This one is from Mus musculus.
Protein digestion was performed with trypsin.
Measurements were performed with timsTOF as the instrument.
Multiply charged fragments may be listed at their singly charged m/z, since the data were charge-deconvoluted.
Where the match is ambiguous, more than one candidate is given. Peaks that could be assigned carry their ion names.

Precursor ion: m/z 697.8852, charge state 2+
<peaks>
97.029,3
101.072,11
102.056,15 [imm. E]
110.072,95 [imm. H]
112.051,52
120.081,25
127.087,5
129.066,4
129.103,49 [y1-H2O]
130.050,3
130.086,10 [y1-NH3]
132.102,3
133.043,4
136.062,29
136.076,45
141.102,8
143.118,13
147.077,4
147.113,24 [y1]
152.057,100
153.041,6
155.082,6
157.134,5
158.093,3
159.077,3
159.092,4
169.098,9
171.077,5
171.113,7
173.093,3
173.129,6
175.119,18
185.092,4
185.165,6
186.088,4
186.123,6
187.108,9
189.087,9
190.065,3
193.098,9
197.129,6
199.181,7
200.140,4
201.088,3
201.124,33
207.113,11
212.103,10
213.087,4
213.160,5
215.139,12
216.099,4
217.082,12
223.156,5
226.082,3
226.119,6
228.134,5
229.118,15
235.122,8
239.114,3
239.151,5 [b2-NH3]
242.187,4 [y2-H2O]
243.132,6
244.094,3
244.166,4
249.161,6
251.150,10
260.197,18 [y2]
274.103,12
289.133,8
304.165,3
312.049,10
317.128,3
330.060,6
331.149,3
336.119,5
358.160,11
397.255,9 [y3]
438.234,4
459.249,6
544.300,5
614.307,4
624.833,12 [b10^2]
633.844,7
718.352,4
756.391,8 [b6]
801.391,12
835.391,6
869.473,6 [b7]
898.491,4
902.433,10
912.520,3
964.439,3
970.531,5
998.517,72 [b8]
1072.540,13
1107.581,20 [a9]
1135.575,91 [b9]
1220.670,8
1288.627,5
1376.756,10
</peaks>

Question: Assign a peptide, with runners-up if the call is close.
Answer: VRELEELEHLK
Certainty: 98%
Competing matches: none